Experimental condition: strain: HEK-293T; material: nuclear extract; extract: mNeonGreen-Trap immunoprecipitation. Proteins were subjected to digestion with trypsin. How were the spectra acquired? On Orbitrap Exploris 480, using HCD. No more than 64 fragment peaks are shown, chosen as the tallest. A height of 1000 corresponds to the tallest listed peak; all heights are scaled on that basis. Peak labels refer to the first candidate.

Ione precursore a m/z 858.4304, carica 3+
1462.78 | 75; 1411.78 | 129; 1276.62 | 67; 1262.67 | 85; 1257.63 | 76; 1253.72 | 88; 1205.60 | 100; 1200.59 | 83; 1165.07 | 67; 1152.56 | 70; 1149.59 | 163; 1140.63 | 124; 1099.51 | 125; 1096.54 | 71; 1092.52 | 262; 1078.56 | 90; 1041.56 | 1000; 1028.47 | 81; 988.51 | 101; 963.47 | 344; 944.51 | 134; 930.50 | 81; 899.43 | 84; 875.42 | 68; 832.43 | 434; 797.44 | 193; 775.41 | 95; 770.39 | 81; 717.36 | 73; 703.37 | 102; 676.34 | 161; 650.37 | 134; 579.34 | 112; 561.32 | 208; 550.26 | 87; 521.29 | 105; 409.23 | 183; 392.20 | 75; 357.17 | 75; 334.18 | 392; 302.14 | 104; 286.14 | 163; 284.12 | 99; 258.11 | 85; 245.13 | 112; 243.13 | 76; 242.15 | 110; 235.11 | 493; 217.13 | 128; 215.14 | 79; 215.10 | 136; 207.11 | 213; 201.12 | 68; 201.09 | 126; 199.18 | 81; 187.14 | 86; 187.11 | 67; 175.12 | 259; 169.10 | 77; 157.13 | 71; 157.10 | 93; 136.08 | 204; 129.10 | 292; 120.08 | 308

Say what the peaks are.
y1+ +R 175.12, y4+ +WSL 561.32, y5+ +D 676.34, y6+ +V 775.41, y7+ +G 832.43, y8+ +M 963.47, y9+ +E 1092.52, y10+ +L 1205.60, y20++ 1152.56, b2+ +GV 157.10, y21-NH3++ 1200.59, a2+ 129.10

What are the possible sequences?
GVIPMNAKDLEEALEMGVDWSLR (prob. 99%)